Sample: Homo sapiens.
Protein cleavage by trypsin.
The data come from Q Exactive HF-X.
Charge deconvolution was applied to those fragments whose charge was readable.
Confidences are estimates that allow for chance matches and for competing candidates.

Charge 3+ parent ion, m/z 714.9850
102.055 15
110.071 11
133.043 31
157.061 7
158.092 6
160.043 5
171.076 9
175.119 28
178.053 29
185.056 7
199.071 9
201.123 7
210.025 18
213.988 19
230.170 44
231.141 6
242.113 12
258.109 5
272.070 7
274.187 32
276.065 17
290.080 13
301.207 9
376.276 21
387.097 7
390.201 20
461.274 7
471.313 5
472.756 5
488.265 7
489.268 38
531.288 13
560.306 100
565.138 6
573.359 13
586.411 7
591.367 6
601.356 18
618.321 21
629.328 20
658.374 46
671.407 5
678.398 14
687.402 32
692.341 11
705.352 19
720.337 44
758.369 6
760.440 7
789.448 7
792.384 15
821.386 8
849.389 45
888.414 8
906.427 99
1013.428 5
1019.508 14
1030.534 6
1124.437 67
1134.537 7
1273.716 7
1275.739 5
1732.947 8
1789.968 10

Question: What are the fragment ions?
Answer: y1 (175.119), y2 (274.187), y5 (531.288), y6 (618.321), y7 (705.352), y8 (792.384), y10 (906.427), y11 (1019.508), y12 (1134.537), b1 (390.201), b2 (489.268), b3 (560.306), b4 (720.337), b7 (1124.437), y1-NH3 (158.092), y10-H2O (888.414), a2 (461.274), a4 (692.341), int(GAE) (258.109), int(C[+57.0215]E-H2O) (272.070), int(C[+57.0215]D) (276.065), int(C[+57.0215]E) (290.080), int(C[+57.0215]EC[+57.0215]D) (565.138), imm(E) (102.055), imm(C(cam)) (133.043), whole tag (230.170)

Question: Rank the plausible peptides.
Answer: [+229.1629]-C[+57.0215]VAC[+57.0215]EC[+57.0215]DLGGSSSGAEVR (99%)

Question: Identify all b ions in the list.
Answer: b1, b2, b3, b4 and b7.

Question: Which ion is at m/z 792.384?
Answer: m/z 792.384 is due to y8, that is, the last 8 residues (SSSGAEVR), charge 1+.